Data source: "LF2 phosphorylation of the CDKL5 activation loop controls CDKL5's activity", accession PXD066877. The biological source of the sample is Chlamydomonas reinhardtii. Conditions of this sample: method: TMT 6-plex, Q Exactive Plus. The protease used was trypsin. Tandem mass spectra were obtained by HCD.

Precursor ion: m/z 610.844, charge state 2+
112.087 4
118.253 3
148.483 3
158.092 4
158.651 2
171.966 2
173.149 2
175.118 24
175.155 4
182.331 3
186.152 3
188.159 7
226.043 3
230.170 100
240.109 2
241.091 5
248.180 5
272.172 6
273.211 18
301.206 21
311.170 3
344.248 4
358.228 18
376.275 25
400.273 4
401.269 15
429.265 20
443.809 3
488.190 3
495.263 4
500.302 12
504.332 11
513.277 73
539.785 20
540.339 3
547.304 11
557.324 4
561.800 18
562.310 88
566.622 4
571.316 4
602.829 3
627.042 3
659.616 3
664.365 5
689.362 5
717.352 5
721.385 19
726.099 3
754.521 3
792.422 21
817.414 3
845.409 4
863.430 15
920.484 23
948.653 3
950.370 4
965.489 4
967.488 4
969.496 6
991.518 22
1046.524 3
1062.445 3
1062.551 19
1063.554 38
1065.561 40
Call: [TMT6plex]-AGAAGC[Carbamidomethyl]QK[TMT6plex]
Confidence: 0.99
Alternative assignments: none found
Calculated mass: 1219.6749 Da
Bond coverage: 7 of 7
Interpreted peaks:
| m/z | ion |
|---|---|
| 230.170 | whole tag |
| 273.211 | a1 |
| 301.206 | b1 |
| 358.228 | b2 |
| 376.275 | y1 |
| 401.269 | a3 |
| 429.265 | b3 |
| 500.302 | b4 |
| 504.332 | y2 |
| 557.324 | b5 |
| 664.365 | y3 |
| 689.362 | a6 |
| 717.352 | b6 |
| 721.385 | y4 |
| 792.422 | y5 |
| 817.414 | a7 |
| 845.409 | b7 |
| 920.484 | y7 |